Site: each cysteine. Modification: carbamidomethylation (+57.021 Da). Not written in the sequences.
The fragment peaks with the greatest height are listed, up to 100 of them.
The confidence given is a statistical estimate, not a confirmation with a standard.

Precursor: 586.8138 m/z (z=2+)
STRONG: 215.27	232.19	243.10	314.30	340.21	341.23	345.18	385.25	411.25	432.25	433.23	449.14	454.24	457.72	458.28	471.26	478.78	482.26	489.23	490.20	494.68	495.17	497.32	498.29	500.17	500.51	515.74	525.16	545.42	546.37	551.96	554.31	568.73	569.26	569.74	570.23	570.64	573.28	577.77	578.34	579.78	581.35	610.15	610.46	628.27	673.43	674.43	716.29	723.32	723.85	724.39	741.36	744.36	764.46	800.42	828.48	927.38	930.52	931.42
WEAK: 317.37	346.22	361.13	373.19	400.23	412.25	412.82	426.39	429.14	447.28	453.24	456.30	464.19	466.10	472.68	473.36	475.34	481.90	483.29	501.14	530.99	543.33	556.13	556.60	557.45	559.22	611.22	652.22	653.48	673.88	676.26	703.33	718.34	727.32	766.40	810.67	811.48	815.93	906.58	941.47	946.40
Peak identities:
232.19 → y2
345.18 → y3
432.25 → y4
545.42 → y5
673.43 → y6
744.36 → y7
930.52 → y9
243.10 → b2
429.14 → b4
500.17 → b5
628.27 → b6
741.36 → b7
828.48 → b8
941.47 → b9
727.32 → y7-NH3
340.21 → b3-H2O
411.25 → b4-H2O
482.26 → b5-H2O
723.32 → b7-H2O
577.77 → precursor-H2O²⁺
412.25 → b4-H2O M+1
433.23 → y4 M+1
483.29 → b5-H2O M+1
546.37 → y5 M+1
931.42 → y9 M+1
Candidate sequences:
1. ELDAAQLSLGR (99%)
Modified residues: none
Molecular formula: C49H85N15O18
Calculated mass: 1171.6197 Da
Matched intensity: 44%
Bond coverage: 7 of 10
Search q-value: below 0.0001
Organism: Prymnesium parvum
Precursor neutral mass: 1171.613 Da
Order not shown by the fragments: E1-L2, D3-A4, G10-R11

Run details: Species of origin: Prymnesium parvum. The sample: strain: 12B1; material: lyophilized cell pellet; extract: tryptic peptides (urea/SDS lysate). Digested with trypsin. Note that the data were acquired on Orbitrap Fusion with CID fragmentation. The fragment scans are low resolution (about ±0.5 m/z).